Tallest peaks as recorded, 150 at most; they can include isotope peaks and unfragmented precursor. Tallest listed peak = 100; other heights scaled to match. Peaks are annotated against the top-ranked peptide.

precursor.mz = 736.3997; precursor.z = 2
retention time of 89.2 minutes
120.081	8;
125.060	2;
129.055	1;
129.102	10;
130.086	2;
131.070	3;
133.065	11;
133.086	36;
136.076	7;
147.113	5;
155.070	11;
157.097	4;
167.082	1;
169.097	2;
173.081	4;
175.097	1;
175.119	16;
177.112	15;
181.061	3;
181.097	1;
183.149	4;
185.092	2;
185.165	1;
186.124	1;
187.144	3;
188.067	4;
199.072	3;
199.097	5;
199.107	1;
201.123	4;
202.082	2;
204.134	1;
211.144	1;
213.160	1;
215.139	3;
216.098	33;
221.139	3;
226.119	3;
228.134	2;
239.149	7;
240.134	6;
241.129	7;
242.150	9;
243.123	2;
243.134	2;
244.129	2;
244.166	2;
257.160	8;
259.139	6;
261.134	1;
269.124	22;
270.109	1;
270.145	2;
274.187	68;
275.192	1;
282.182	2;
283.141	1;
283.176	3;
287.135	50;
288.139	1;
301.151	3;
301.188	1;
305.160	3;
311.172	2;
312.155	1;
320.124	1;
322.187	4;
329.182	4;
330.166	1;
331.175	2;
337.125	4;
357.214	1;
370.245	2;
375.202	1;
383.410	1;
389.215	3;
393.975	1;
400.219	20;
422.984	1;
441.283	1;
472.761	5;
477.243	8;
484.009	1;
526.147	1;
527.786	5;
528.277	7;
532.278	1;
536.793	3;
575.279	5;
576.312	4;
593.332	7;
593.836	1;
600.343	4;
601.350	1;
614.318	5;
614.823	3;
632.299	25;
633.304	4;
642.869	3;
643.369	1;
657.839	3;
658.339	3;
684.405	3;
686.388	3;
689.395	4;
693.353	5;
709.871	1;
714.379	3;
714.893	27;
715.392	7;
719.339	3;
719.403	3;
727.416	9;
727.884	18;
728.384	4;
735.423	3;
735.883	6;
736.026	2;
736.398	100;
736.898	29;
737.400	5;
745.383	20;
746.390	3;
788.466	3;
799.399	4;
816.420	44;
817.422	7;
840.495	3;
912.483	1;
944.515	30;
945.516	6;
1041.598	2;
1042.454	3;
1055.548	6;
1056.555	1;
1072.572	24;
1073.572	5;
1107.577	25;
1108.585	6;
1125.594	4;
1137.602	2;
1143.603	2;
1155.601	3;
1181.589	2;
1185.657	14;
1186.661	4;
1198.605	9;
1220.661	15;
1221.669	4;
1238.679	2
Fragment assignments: 175.119 (y1), 185.165 (internal VI-CO), 188.067 (b2), 213.160 (internal VI), 228.134 (internal LGG), 242.150 (internal IQ), 257.160 (y2-NH3), 259.139 (a3), 269.124 (b3-H2O), 274.187 (y2), 275.192 (y2 isotope), 287.135 (b3), 288.139 (b3 isotope), 370.245 (internal IQK), 389.215 (y3), 400.219 (b4), 441.283 (internal IQKA), 472.761 (y9++), 527.786 (y10-H2O++), 528.277 (b5), 536.793 (y10++), 575.279 (y5), 593.332 (y11++), 593.836 (y11++ isotope), 632.299 (y6), 633.304 (y6 isotope), 642.869 (y12++), 643.369 (y12++ isotope), 686.388 (y13++), 727.416 (b7), 727.884 (prec-NH3++), 728.384 (prec-NH3++ isotope), 736.398 (prec++), 736.898 (prec++ isotope), 737.400 (prec++ 2nd isotope), 745.383 (y7), 746.390 (y7 isotope), 799.399 (y8-NH3), 816.420 (y8), 817.422 (y8 isotope), 840.495 (b8), 944.515 (y9), 945.516 (y9 isotope), 1055.548 (y10-NH3), 1056.555 (y10-NH3 isotope), 1072.572 (y10), 1073.572 (y10 isotope), 1181.589 (b12-NH3), 1185.657 (y11), 1186.661 (y11 isotope), 1198.605 (b12)
Suggested sequence: (+43.01)-GSVIQKALGGEDVR (85%)
Modifications: carbamylation on the N-terminus
Chemical formula: C61H106N20O22
Intensity explained: 58%
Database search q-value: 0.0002
Source protein: Alpha-2-HS-glycoprotein (AHSG, P12763)
Location: 232-245
Neutral mass: 1470.785 Da
Residues whose order the peaks leave open: G10-E11

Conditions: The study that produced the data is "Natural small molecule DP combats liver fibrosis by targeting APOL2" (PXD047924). The sample derives from Homo sapiens. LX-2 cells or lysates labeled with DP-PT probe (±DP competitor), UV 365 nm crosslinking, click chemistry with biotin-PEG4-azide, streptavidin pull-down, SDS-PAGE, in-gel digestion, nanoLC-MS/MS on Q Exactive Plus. Sample conditions: strain: LX-2; material: hepatic stellate cells (live-cell labeling); comparison: 20 µM DP-PT probe versus 20 µM DP-PT probe plus 100 µM DP. The digesting enzyme was trypsin. Fragmentation by HCD.